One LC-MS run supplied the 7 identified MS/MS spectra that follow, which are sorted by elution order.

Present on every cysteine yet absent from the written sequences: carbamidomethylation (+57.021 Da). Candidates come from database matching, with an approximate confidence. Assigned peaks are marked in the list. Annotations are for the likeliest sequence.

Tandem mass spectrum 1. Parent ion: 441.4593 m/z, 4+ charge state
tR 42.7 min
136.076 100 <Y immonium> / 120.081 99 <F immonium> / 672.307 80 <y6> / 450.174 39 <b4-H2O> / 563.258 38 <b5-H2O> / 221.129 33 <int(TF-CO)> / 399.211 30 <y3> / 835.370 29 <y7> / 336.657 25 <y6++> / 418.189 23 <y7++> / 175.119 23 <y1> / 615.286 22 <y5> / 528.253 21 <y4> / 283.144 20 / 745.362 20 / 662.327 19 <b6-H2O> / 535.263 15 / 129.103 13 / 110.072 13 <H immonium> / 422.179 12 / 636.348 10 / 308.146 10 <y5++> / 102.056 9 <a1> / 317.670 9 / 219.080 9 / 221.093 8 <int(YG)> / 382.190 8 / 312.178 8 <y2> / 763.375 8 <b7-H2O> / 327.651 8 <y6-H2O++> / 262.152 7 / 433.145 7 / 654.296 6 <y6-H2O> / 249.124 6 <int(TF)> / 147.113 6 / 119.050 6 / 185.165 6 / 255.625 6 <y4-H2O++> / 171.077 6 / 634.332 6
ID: ENSHLVTFYGSESHR
Match confidence: 99%

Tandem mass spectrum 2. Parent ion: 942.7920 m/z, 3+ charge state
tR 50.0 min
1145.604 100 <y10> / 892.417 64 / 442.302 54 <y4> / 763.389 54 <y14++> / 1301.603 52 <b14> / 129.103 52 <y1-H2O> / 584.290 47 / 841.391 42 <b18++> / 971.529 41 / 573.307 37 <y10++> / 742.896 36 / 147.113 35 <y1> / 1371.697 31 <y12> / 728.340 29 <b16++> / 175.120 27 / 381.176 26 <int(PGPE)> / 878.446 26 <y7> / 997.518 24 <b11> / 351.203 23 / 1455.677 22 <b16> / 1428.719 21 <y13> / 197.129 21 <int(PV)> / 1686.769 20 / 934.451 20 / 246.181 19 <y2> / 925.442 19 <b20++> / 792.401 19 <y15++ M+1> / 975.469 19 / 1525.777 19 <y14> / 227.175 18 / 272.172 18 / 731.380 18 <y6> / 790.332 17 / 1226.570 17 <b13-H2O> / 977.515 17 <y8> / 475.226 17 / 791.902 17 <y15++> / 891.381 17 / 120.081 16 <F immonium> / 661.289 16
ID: KSRPNASGGAACSGPGPEPAVFCEPVVK
Match confidence: 90%

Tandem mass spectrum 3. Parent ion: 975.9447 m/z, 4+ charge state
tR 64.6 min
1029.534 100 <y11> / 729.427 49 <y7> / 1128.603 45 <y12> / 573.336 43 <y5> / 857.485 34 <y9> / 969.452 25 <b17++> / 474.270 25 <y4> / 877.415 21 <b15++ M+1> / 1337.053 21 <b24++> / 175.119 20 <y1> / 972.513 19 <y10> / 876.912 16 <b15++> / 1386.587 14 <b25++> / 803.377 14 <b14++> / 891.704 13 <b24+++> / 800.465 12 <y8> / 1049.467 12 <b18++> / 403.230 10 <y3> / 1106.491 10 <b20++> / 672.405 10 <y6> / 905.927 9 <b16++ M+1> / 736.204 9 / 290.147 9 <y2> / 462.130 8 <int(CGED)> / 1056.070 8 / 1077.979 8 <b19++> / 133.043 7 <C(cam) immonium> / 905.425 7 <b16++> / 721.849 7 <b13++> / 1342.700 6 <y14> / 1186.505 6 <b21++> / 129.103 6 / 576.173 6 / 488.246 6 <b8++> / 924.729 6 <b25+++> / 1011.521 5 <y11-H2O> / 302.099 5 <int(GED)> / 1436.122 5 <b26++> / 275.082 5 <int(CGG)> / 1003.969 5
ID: KLVHDMNHPPSGEYFGQCGGCGEDVVGDGAGVVALDR with an M+1 precursor
Match confidence: 90%

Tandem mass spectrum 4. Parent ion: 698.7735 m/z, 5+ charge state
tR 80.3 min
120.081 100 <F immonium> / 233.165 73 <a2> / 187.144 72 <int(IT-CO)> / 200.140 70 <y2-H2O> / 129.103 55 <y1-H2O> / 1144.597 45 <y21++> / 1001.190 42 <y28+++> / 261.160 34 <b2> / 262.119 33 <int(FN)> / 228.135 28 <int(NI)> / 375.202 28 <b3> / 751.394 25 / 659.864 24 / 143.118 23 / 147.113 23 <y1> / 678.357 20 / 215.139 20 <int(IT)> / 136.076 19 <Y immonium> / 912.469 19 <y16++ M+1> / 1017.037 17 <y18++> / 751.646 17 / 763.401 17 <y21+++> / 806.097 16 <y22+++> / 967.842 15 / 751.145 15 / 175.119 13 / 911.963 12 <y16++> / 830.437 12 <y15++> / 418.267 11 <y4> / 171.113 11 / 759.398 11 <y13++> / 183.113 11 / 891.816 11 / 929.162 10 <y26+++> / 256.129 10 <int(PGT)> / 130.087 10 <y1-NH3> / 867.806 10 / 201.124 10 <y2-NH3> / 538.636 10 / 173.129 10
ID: IFNITDNAAIKPGTPLYAAHFRPGQYVDVTAK with an M+1 precursor
Match confidence: 90%

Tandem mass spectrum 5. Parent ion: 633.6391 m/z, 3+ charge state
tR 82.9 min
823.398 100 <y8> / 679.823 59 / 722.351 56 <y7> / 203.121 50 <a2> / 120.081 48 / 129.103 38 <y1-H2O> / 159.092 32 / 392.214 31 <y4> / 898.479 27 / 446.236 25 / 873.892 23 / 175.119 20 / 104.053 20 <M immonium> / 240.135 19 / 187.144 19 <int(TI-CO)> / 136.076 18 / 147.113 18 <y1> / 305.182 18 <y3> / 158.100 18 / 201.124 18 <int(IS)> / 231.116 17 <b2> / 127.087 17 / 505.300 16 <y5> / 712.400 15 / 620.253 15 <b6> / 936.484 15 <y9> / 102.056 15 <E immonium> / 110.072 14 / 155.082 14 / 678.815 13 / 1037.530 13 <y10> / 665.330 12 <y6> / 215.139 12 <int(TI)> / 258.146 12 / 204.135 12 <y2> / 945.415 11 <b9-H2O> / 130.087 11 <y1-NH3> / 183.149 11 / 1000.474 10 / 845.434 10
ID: MVNSGMLETITGCISTGK
Match confidence: 99%

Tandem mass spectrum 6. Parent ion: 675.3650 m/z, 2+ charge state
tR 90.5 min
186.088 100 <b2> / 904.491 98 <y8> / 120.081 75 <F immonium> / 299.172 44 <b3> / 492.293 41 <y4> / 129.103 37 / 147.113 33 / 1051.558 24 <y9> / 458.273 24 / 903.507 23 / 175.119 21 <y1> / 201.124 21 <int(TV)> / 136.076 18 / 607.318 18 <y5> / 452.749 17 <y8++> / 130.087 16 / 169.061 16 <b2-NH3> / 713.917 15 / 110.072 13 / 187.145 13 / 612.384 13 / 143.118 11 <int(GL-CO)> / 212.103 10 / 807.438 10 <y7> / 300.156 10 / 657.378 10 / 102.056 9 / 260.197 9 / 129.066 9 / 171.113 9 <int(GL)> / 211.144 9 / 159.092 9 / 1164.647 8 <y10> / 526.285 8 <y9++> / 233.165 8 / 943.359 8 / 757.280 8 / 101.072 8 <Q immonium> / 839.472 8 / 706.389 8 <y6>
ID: GQIFPTVN[Deamidated]GLFR
Match confidence: 99%

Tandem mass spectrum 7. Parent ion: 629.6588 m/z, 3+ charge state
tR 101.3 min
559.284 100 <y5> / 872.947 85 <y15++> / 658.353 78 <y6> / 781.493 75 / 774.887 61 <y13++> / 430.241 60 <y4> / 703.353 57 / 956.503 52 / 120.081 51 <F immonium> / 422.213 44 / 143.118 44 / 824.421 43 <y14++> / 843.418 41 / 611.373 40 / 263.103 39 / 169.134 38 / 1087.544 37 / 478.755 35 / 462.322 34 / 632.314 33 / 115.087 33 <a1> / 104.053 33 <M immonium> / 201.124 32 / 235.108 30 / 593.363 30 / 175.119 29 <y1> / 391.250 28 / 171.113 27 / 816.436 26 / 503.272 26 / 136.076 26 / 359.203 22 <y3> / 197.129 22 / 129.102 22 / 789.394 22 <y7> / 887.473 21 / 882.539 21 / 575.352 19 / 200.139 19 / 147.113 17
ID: [Carbamyl]-VPVFRPMDLMVEASPR
Match confidence: 99%

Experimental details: Sample organism: Homo sapiens. The sample: material: bladder tissue; method: LC-MS/MS, Q Exactive HF. Proteolytic enzyme: trypsin. Fragmentation technique: HCD.